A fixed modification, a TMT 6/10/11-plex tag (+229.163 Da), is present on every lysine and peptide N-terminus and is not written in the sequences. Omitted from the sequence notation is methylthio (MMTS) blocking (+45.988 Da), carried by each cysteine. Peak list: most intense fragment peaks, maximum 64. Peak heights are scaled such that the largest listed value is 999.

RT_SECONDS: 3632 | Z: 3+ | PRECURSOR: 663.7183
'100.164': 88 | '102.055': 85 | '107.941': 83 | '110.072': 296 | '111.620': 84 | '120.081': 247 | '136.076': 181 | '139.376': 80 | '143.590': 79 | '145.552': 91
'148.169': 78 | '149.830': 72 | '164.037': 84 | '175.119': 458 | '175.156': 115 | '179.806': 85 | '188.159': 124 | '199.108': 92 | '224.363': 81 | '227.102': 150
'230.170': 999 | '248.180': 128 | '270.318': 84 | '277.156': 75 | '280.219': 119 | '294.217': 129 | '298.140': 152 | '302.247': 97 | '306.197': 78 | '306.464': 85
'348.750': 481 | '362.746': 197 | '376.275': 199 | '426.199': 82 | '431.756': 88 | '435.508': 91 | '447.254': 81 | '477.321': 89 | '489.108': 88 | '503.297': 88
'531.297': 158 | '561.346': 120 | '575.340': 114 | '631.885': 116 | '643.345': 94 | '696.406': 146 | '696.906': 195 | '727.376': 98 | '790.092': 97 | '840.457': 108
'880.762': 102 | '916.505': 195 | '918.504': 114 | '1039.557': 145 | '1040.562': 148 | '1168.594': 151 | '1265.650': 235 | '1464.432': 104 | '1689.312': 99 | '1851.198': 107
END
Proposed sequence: KHPEAQLEYFLR
Estimated probability: 99%
Modified residues: only the fixed ones
Chemical formula: C87[13C]8H147N21[15N]2O23
Intensity explained: 49%
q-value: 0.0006
From protein: AMP-dependent synthetase/ligase domain-containing protein (U3KP64)
Measured neutral mass: 1988.133 Da
Marked peaks:
102.055  imm(E)
110.072  imm(H)
120.081  imm(F)
136.076  imm(Y)
175.119  y1
230.170  cleaved tag
294.217  b1++
298.140  int(PEA)
362.746  b2++
426.199  int(PEAQ)
575.340  b6++
631.885  b7++
696.406  b8++
696.906  b8++ iso1
727.376  y5
840.457  y6
1039.557  y8
1040.562  y8 iso1
1168.594  y9
1265.650  y10

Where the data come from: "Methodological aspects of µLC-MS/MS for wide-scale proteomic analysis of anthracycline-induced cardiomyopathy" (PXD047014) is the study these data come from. The sample was sourced from Oryctolagus cuniculus. Proteolysis: trypsin. Note that the data were acquired on Q Exactive with HCD fragmentation.